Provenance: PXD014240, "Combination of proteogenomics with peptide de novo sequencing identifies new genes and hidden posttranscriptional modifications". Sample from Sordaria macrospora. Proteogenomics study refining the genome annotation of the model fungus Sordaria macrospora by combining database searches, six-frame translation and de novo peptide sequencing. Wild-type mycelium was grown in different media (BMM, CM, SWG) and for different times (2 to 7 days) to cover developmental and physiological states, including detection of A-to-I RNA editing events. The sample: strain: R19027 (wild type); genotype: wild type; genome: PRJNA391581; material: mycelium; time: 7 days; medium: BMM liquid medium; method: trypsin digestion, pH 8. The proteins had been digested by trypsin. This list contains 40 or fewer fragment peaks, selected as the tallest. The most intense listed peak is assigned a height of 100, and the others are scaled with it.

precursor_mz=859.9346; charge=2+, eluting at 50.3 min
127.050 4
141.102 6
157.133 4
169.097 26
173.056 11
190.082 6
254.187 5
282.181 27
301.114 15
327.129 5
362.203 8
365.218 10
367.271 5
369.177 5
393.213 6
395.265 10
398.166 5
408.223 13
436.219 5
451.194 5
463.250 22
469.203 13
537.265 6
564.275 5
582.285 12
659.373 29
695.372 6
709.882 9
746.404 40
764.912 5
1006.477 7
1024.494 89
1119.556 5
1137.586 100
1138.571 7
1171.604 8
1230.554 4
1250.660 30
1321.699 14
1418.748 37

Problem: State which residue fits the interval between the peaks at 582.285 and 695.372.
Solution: Gap: 113.087 | Match: leucine or isoleucine (L/I) | Residue mass: 113.084

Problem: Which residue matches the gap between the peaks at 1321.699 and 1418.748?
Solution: With a residue mass of 97.053, proline (P) matches the gap of 97.049.

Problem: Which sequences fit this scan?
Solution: GDQPAILYDSPVTNTK (prob. 99%)

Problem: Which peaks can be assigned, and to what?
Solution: 141.102 = int PA-CO; 169.097 = int PA; 173.056 = b2+; 282.181 = int PAI; 301.114 = b3+; 362.203 = y3+; 395.265 = int PAIL; 398.166 = b4+; 451.194 = b5-H2O+; 463.250 = y4+; 469.203 = b5+; 564.275 = b6-H2O+; 582.285 = b6+; 659.373 = y6+; 695.372 = b7+; 709.882 = y13++; 746.404 = y7+; 1006.477 = y9-H2O+; 1024.494 = y9+; 1137.586 = y10+; 1250.660 = y11+; 1321.699 = y12+; 1418.748 = y13+